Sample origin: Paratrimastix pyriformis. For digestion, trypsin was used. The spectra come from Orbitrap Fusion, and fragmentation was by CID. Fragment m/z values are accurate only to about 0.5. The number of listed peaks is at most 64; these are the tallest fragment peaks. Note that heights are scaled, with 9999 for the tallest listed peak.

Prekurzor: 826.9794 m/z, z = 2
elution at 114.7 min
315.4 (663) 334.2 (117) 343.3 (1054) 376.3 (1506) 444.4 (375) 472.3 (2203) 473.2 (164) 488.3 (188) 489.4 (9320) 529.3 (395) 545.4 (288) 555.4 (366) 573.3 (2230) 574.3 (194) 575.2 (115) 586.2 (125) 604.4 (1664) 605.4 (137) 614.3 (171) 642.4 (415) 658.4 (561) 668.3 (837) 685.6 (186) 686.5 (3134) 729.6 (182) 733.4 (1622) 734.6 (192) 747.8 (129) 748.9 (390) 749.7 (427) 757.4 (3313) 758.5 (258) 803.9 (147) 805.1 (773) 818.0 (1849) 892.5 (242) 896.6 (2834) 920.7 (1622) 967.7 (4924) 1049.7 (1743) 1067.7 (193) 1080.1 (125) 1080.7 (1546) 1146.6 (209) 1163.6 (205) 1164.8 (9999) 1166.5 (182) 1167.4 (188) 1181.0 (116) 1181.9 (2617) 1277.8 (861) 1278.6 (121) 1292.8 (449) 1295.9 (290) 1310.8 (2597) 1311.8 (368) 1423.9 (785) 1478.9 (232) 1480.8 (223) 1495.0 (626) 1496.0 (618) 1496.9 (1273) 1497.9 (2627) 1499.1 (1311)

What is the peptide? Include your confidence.
[TMT6plex]-IETIAYEDLK[TMT6plex] - 99%

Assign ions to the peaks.
315.4 -> a1, 343.3 -> b1, 376.3 -> y1, 444.4 -> a2, 472.3 -> b2, 473.2 -> b2 iso1, 489.4 -> y2, 545.4 -> a3, 555.4 -> b3-18, 573.3 -> b3, 574.3 -> b3 iso1, 604.4 -> y3, 605.4 -> y3 iso1, 658.4 -> a4, 686.5 -> b4, 733.4 -> y4, 757.4 -> b5, 758.5 -> b5 iso1, 818.0 -> prec-18(2+), 896.6 -> y5, 920.7 -> b6, 967.7 -> y6, 1049.7 -> b7, 1080.7 -> y7, 1146.6 -> b8-18, 1163.6 -> y8-18, 1164.8 -> b8, 1181.9 -> y8, 1277.8 -> b9, 1292.8 -> y9-18, 1310.8 -> y9, 1311.8 -> y9 iso1

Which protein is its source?
Pyruvate:ferredoxin oxidoreductase (PAPYR_12211, A0ABQ8U3W5), residues 894 to 903.

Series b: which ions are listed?
b1, b2, b3, b4, b5, b6, b7, b8 and b9.